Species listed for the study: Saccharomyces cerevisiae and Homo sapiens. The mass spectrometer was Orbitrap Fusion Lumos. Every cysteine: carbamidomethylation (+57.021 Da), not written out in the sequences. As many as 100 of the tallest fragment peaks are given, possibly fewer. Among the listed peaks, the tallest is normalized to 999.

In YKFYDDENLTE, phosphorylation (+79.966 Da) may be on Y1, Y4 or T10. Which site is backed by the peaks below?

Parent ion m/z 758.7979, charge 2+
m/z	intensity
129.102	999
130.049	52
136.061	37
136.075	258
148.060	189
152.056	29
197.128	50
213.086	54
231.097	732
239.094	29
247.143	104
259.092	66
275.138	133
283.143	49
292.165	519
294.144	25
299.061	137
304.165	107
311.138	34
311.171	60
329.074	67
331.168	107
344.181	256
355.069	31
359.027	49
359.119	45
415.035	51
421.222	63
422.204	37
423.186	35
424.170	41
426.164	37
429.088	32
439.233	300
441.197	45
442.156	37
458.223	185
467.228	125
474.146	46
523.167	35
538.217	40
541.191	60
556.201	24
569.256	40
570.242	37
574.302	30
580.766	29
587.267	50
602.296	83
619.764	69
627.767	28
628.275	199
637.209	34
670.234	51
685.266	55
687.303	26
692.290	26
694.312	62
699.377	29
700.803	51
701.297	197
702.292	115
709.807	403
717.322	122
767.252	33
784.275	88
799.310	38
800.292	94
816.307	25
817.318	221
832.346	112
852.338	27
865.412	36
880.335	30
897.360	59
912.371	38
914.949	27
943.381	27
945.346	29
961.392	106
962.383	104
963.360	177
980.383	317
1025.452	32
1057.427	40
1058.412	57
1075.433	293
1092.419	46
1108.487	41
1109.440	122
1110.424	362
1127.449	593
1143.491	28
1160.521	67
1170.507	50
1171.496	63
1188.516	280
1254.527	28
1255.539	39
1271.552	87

The modification is located at T10, i.e. YKFYDDENLT(+79.97)E. When tested against b5 at 717.322, b8 at 1075.433 and b9 at 1188.516, the placement at T10 holds and the placement at Y4 does not. Ion(s) b2 at 292.165, b3 at 439.233 and b8 at 1075.433: match for T10, no match for Y1.

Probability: 99%
Interpreted peaks: 148.06 y1; 329.07 y2; 442.16 y3; 556.20 y4; 292.17 b2; 439.23 b3; 602.30 b4; 717.32 b5; 832.35 b6; 961.39 b7; 1075.43 b8; 538.22 b8^2; 1188.52 b9; 130.05 y1-H2O; 231.10 y2-H3PO4; 344.18 y3-H3PO4; 458.22 y4-H3PO4; 587.27 y5-H3PO4; 702.29 y6-H3PO4; 817.32 y7-H3PO4; 980.38 y8-H3PO4; 1127.45 y9-H3PO4; 1255.54 y10-H3PO4; 628.28 y10-H3PO4^2; 275.14 b2-NH3; 421.22 b3-H2O; 422.20 b3-NH3; 943.38 b7-H2O; 1057.43 b8-H2O; 1058.41 b8-NH3; 1170.51 b9-H2O; 1171.50 b9-NH3; 1271.55 b10-H3PO4; 574.30 a4; 1160.52 a9; 709.81 p-H3PO4^2; 283.14 int(FY-CO); 311.14 int(FY); 359.12 int(DEN); 426.16 int(FYD); 474.15 int(DDEN); 523.17 int(YDDE); 541.19 int(FYDD); 136.08 Y immonium; 962.38 b7 M+1